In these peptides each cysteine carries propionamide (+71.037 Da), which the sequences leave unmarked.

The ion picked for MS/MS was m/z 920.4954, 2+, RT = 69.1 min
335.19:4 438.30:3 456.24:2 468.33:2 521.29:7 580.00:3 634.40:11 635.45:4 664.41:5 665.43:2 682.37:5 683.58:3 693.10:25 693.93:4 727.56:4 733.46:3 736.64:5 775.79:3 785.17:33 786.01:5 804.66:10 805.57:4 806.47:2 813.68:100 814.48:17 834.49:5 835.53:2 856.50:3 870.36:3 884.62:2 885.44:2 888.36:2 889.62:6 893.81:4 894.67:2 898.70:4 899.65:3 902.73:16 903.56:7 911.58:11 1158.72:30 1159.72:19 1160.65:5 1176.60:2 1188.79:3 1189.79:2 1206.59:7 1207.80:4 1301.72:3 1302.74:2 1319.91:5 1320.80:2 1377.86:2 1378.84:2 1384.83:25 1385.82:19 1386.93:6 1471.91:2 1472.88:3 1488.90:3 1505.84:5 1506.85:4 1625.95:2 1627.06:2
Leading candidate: TLGPSPEPNLTVLWSTK
Estimated probability: 0.99
Also possible: none
PTMs: none
Molecular formula: C84H134N20O26
Theoretical neutral mass: 1838.9778 Da
Error: -0.9 ppm
Protein match: Formate acetyltransferase (plfB, Q189V5)
Species: Clostridioides difficile
Matched peaks: 335.19 y3, 438.30 b5-H2O, 456.24 b5, 521.29 y4, 580.00 y10++, 634.40 y5, 635.45 y5 iso1, 664.41 b7-H2O, 665.43 b7-H2O iso1, 682.37 b7, 693.10 y12++, 733.46 y6, 785.17 y14++, 804.66 y15-H2O++, 813.68 y15++, 834.49 y7, 835.53 y7 iso1, 911.58 prec-H2O++, 1158.72 y10, 1159.72 y10 iso1, 1188.79 b12-H2O, 1206.59 b12, 1301.72 b13-H2O, 1384.83 y12, 1385.82 y12 iso1, 1471.91 y13, 1472.88 y13 iso1, 1488.90 b14-NH3, 1505.84 b14, 1506.85 b14 iso1, 1625.95 y15, 1627.06 y15 iso1

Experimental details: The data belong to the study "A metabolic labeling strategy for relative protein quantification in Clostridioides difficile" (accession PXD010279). Material from Clostridioides difficile 630 was analysed. Sample conditions: strain: 630Δerm; material: cells; extract: cytosolic protein fraction; medium: brain heart infusion (BHI) complex medium; time: late exponential phase; internal standard: 15N-labelled cells grown on 15N-CDCM. The enzyme used for digestion was trypsin. MS instrument: LTQ Orbitrap Velos | fragmentation: CID. The fragment scans are low resolution (about ±0.5 m/z).